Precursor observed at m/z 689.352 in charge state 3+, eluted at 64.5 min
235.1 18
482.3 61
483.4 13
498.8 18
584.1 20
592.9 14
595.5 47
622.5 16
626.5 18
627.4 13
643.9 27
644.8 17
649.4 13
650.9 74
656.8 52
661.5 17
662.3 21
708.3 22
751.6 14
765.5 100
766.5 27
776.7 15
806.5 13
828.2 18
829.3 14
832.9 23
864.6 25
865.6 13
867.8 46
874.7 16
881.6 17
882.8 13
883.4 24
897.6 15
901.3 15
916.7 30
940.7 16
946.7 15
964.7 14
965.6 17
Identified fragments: y4 = 482.3; y5 = 595.5; y6 = 708.3; y7 = 765.5; y8 = 864.6; y9 = 965.6; y15^2 = 776.7; y16^2 = 832.9; y17^2 = 916.7; y18^3 = 643.9; b2 = 235.1; b8 = 901.3; b18^2 = 946.7; y13-18^2 = 661.5; y17-98^2 = 867.8; b8-18 = 883.4; b9-18^2 = 498.8; b11-18^2 = 592.9; b18-98^2 = 897.6; p-98^3 = 656.8; y7 isotope = 766.5; y8 isotope = 865.6
Proposed sequence: HPS[Phospho]LPDSSLSTVGILGLHR 70% or HPSLPDS[Phospho]SLSTVGILGLHR 10% or HPSLPDSS[Phospho]LSTVGILGLHR 10% or HPSLPDSSLS[Phospho]TVGILGLHR 5%
The peaks do not settle the modification site.

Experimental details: Organisms in this study: Mus musculus and Rattus norvegicus. Conditions of this sample: material: brain membrane fraction; treatment: affinity purification with anti-TAFA1; method: Orbitrap Elite, CID top10. Protease: trypsin. Fragmentation by CID. MS2 resolution: low (0.5 m/z tolerance).